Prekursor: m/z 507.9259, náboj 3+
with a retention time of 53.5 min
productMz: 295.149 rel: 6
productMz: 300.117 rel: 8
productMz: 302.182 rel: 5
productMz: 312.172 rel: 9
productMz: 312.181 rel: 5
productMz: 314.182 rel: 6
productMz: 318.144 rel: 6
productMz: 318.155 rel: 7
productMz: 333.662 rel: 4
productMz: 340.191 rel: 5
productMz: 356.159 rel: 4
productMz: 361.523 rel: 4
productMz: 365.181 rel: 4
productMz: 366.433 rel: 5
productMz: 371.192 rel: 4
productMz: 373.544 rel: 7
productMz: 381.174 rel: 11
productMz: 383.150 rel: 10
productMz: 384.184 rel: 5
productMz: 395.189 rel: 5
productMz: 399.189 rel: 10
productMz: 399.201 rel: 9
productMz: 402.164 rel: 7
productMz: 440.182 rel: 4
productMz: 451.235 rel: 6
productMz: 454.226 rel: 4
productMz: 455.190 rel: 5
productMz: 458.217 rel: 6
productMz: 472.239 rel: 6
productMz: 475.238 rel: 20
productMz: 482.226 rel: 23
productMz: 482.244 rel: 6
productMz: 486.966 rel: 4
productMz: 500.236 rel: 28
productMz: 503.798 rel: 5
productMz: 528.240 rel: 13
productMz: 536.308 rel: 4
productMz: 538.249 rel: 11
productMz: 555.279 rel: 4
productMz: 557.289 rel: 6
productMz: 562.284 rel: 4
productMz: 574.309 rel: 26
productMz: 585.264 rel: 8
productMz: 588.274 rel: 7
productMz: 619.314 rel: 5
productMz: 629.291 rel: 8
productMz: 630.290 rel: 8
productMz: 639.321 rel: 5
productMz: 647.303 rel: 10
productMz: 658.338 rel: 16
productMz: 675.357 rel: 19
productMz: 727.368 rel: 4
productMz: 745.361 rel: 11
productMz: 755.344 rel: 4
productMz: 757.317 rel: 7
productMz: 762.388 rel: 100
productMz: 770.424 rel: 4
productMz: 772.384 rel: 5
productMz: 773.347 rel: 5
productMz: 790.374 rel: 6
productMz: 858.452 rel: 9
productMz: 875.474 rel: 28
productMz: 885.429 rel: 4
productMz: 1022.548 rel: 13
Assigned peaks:
y2: 312.181
y3: 475.238
y4: 574.309
y5: 675.357
y6: 762.388
y7: 875.474
y8: 1022.548
b5: 500.236
b6: 647.303
y2-NH3: 295.149
y3-NH3: 458.217
y4-NH3: 557.289
y6-NH3: 745.361
y7-NH3: 858.452
b5-H2O: 482.226
b6-H2O: 629.291
a5: 472.239
internal-PDS: 300.117
internal-PDSV: 399.189
Putative IDs: {"TPDSVFISTVYHR": "99%"}
Calculated mass: 1520.7623 Da
Explained intensity: 55%
Bond coverage: 7 of 12

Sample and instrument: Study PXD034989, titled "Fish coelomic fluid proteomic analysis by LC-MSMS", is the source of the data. The peptides result from digestion with trypsin. Data acquired on timsTOF Pro.